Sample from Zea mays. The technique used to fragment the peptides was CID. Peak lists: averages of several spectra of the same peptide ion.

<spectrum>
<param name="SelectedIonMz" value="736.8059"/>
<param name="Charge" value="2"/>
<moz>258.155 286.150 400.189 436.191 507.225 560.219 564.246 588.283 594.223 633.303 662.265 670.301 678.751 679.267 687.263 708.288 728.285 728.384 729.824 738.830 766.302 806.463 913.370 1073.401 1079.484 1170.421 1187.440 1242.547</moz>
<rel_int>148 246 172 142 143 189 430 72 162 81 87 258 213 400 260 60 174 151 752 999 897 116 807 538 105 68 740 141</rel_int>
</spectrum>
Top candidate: VWNC(cam)FSDGAC(cam)TR (very strong)
Modifications: carbamidomethylation on C4 and carbamidomethylation on C10 | Chemical formula: C61H89N19O20S2 | Calculated mass: 1471.5973 Da | Order not fixed by the main ion series: C10-R12
Peak labels: 258.155 (a2); 286.150 (b2); 400.189 (b3); 436.191 (y3); 507.225 (y4); 560.219 (b4); 564.246 (y5); 594.223 (y10²⁺); 678.751 (y11-NH3²⁺); 679.267 (y6); 687.263 (y11²⁺); 728.285 (parent-NH3²⁺); 766.302 (y7); 913.370 (y8); 1073.401 (y9); 1170.421 (y10-NH3); 1187.440 (y10)